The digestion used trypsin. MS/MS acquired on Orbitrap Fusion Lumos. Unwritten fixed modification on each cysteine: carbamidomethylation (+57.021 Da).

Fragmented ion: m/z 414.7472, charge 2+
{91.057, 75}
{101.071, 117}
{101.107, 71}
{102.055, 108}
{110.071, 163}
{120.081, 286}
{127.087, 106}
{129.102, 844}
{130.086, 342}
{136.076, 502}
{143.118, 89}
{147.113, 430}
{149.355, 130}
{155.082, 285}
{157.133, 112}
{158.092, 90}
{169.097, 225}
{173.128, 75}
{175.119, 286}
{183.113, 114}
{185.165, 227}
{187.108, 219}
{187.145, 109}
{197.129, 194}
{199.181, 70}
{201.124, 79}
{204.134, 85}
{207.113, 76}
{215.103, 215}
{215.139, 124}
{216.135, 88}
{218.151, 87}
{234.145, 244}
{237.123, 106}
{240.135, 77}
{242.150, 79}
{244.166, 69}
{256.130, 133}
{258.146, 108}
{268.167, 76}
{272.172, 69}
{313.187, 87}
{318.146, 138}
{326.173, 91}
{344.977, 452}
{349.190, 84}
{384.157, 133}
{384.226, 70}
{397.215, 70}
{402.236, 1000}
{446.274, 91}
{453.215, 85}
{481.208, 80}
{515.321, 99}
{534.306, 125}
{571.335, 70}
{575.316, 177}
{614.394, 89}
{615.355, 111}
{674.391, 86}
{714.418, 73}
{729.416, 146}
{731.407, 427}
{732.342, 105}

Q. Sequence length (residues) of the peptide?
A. Residue count: 8.

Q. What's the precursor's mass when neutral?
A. The m/z less the proton mass (1.00728), all multiplied by 2, is 827.480 Da.

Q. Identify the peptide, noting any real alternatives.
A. VDVIPASK
P(correct): 0.99

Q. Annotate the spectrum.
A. 101.107 -> immonium K | 129.102 -> y1-H2O | 130.086 -> y1-NH3 | 147.113 -> y1 | 187.108 -> a2 | 215.103 -> b2 | 216.135 -> y2-H2O | 234.145 -> y2 | 256.130 -> int PAS | 384.226 -> y4-H2O | 402.236 -> y4 | 515.321 -> y5 | 614.394 -> y6 | 729.416 -> y7

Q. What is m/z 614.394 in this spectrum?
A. m/z 614.394 is y6: the last 6 residues (VIPASK), charge 1+.

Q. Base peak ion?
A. Assignment for m/z 402.236: y4, i.e. the last 4 residues (PASK), charge 1+.

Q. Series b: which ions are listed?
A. b2.